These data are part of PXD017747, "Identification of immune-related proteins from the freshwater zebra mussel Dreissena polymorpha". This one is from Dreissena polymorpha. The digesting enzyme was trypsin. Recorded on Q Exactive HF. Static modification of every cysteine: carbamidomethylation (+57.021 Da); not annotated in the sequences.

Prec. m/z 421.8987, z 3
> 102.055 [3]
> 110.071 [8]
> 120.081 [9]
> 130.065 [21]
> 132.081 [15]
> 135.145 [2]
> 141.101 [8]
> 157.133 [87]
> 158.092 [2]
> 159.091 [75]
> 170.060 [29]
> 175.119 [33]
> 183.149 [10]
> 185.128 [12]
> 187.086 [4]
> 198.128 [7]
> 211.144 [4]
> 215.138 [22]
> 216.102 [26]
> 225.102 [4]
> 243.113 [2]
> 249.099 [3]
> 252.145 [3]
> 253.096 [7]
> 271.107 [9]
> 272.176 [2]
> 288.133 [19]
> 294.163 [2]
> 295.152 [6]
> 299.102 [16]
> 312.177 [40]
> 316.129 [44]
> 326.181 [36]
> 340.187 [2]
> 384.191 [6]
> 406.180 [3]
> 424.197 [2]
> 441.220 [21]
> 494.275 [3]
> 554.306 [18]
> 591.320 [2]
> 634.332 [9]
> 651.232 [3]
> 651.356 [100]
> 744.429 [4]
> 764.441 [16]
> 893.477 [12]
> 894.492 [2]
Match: ALWEIPLEHR
Assignment confidence: 0.99
Also possible: none in contention
Mods: none
Elemental formula: C59H90N16O15
Theoretical neutral mass: 1262.6772 Da
Bond coverage: 8 of 9
Protein: Complex I-49kD (DPMN_058193, A0A9D4C1B5)
Protein positions: 63-72
Protein's organism: Dreissena polymorpha
Observed mass: 1262.674 Da
Order taken from the database: A1-L2
Peak identities:
> 102.055 [3] "imm. E"
> 110.071 [8] "imm. H"
> 120.081 [9] "unknown"
> 130.065 [21] "unknown"
> 132.081 [15] "unknown"
> 135.145 [2] "unknown"
> 141.101 [8] "unknown"
> 157.133 [87] "a2"
> 158.092 [2] "y1-NH3"
> 159.091 [75] "imm. W"
> 170.060 [29] "unknown"
> 175.119 [33] "y1"
> 183.149 [10] "int IP-CO"
> 185.128 [12] "b2"
> 187.086 [4] "unknown"
> 198.128 [7] "unknown"
> 211.144 [4] "int IP"
> 215.138 [22] "unknown"
> 216.102 [26] "unknown"
> 225.102 [4] "unknown"
> 243.113 [2] "unknown"
> 249.099 [3] "unknown"
> 252.145 [3] "unknown"
> 253.096 [7] "unknown"
> 271.107 [9] "unknown"
> 272.176 [2] "unknown"
> 288.133 [19] "int WE-CO"
> 294.163 [2] "unknown"
> 295.152 [6] "y2-NH3"
> 299.102 [16] "unknown"
> 312.177 [40] "y2"
> 316.129 [44] "int WE"
> 326.181 [36] "y5++"
> 340.187 [2] "int EIP"
> 384.191 [6] "unknown"
> 406.180 [3] "unknown"
> 424.197 [2] "y3-NH3"
> 441.220 [21] "y3"
> 494.275 [3] "unknown"
> 554.306 [18] "y4"
> 591.320 [2] "unknown"
> 634.332 [9] "y5-NH3"
> 651.232 [3] "unknown"
> 651.356 [100] "y5"
> 744.429 [4] "unknown"
> 764.441 [16] "y6"
> 893.477 [12] "y7"
> 894.492 [2] "unknown"